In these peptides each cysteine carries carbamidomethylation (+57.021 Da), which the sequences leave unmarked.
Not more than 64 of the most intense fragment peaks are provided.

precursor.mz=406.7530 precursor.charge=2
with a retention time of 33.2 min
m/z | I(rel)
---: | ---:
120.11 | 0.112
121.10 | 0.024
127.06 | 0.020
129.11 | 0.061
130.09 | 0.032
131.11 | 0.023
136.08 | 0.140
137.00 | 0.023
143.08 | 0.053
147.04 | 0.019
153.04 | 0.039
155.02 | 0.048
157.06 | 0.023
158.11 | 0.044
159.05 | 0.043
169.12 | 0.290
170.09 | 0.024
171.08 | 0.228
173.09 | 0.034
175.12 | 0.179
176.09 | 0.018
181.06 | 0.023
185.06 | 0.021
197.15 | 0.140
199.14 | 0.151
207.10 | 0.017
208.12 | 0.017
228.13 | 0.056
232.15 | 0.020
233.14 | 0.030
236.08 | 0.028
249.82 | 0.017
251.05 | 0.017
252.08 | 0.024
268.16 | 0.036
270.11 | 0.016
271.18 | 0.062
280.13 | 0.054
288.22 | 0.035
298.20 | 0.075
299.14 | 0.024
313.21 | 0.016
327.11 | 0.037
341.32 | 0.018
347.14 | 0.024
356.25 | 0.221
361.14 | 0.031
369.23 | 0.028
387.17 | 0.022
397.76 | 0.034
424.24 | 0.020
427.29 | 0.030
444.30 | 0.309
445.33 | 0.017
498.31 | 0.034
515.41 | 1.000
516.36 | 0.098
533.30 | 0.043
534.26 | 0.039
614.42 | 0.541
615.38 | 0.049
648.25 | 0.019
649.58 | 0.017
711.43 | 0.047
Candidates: {"TPVAGVIR": "99%"}
Mods: none; Precursor error: -0.2 ppm; Precursor neutral mass: 811.491 Da; Residues the ladder does not order: G5-V6
Assigned peaks:
y1-NH3 158.11
a2 171.08
y1 175.12
b2-H2O 181.06
b2 199.14
y2-NH3 271.18
b3-H2O 280.13
y2 288.22
b3 298.20
y7++ 356.25
b4 369.23
y4-NH3 427.29
y4 444.30
y4 iso1 445.33
y5-NH3 498.31
y5 515.41
y5 iso1 516.36
y6 614.42
y6 iso1 615.38
y7 711.43

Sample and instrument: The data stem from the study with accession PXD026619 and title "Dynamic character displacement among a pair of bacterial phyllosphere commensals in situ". Species listed for the study: Rhizobium sp. Leaf68 and Sphingomonas sp. Leaf257. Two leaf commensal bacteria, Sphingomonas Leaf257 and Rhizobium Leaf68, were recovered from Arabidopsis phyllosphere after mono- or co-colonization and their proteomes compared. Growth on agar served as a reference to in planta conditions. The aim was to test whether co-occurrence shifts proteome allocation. Digestion: trypsin. Spectra were recorded on Orbitrap Fusion using HCD fragmentation. Fragment m/z values are accurate only to about 0.5.